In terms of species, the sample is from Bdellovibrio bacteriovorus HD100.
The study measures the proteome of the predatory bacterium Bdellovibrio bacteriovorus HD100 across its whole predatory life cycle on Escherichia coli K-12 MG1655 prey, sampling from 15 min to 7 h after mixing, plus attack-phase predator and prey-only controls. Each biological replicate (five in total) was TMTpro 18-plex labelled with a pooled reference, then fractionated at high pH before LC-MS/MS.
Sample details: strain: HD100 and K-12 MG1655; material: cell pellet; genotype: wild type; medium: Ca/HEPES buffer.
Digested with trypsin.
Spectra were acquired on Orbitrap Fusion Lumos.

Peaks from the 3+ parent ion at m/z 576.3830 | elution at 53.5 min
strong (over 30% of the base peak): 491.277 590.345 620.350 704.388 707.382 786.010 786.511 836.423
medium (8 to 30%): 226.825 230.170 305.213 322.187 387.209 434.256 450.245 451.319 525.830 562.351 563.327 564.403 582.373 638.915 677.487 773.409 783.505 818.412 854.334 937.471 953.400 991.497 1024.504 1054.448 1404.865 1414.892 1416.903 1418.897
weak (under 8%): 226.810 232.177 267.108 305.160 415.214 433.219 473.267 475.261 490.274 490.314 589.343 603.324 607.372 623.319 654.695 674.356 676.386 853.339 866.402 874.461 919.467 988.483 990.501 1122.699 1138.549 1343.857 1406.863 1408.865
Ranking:
- [TMTpro]-GK[TMTpro]NAALLK[TMTpro]: 85%
- [TMTpro]-NQK[TMTpro]ALIK[TMTpro]: 5%
Formula: C60[13C]21H142N14[15N]6O19; Calculated monoisotopic mass: 1726.1287 Da; Explained intensity: 10%; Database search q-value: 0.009; Protein: RNA polymerase sigma factor (fliA, Q6MI54); Location: 2-9; Measured neutral mass: 1726.127 Da; Residues whose order the peaks leave open: G1-A4
Peak identities for the first candidate:
b6 2+: 582.373
y1: 451.319
b5 2+: 525.830
y2: 564.403
b7 2+: 638.915
y3: 677.487
tag ion: 305.213
b4 2+: 490.314
Apparently also in the isolation window: [TMTpro]-EGVNSTESGLQFR (3+), giving y2 322.187, y3 450.245, b2 491.277, y4 563.327, b3 590.345, y5 620.350, b4 704.388, y6 707.382, y7 836.423, y8 937.471, y9 1024.504, y10 1138.549